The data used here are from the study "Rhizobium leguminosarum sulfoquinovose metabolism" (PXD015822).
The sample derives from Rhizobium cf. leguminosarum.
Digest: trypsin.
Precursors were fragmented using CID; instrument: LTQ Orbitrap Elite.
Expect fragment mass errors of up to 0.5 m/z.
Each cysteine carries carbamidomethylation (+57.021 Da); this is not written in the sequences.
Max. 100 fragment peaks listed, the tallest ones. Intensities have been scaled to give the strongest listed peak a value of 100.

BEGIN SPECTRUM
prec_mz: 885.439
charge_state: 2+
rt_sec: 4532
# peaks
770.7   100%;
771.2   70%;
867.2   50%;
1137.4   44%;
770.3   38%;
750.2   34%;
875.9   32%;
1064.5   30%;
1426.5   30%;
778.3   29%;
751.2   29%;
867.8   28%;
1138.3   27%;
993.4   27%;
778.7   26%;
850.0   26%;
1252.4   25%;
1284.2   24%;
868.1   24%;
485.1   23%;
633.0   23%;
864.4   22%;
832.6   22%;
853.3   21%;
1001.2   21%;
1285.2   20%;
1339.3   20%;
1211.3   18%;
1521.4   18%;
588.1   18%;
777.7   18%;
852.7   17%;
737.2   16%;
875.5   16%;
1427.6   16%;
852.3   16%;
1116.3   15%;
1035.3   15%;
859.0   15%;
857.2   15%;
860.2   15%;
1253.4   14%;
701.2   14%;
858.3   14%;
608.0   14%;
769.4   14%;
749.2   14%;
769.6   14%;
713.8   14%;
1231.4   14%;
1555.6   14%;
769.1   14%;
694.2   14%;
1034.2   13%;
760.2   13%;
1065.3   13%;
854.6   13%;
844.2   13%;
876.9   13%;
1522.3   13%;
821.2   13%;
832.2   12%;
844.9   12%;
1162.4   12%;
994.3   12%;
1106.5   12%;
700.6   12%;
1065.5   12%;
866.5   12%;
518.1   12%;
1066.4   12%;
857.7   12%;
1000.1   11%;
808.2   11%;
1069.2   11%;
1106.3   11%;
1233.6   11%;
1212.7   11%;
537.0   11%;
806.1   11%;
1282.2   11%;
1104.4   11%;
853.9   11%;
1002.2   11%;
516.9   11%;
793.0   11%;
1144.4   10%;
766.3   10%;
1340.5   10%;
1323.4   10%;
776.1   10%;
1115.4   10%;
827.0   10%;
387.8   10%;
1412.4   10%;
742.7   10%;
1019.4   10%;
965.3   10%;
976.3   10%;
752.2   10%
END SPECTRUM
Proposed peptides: {"TLESGAM[+15.9949]AEYLAELAGK": 0.90}
Mods: oxidation on M7 | Molecular formula: C76H124N18O28S | Monoisotopic mass: 1768.8553 Da | Bonds covered: 8 of 16 | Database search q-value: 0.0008 | Protein: Enolase (eno, A0A7Y2W567) | Position in protein: 261-277 | Measured neutral mass: 1768.863 Da | Order not fixed by the main ion series: T1-L2, S4-A6, A12-K17
Peak assignments: y6 = 588.1, y7 = 701.2, y8 = 864.4, y9 = 993.4, y10 = 1064.5, y11 = 1211.3, y14 = 1426.5, y14++ = 713.8, y15 = 1555.6, p-H2O++ = 875.9, y9 iso1 = 994.3, y14 iso1 = 1427.6